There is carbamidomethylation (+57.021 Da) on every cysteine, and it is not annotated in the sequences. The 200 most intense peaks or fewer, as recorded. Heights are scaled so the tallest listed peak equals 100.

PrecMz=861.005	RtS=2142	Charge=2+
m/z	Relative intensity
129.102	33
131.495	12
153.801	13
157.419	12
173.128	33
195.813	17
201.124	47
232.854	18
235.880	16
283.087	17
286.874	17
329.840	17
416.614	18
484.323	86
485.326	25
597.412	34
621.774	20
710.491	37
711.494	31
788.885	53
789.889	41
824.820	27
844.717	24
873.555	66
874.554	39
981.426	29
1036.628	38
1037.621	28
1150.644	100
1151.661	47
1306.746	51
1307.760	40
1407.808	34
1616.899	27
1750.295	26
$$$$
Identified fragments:
484.323: y4
597.412: y5 +L
710.491: y6 +I
873.555: y7 +Y
1036.628: y8 +Y
1150.644: y9 +N
1306.746: y11 +GV
1407.808: y12 +T
201.124: b2 +SL
173.128: a2
485.326: y4 isotope
711.494: y6 isotope
874.554: y7 isotope
1307.760: y11 isotope
Candidate: SLLTGVNYYILPVIR [99%]
Modifications: none | Chemical formula: C82H133N19O21 | Monoisotopic mass: 1719.9923 Da | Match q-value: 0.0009 | Observed mass: 1719.995 Da

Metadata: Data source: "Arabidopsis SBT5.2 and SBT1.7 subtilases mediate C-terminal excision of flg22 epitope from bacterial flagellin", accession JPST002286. The sample: organism: Arabidopsis thaliana; strain: Columbia; material: native 2D gel piece of submerged culture medium; genotype: wild type; medium: B5 liquid medium with 1% sucrose; extract: in-gel Lys-C/trypsin digest; in-gel activity: negative control spot. Protein digestion was performed with trypsin. Acquisition: HCD on Q Exactive.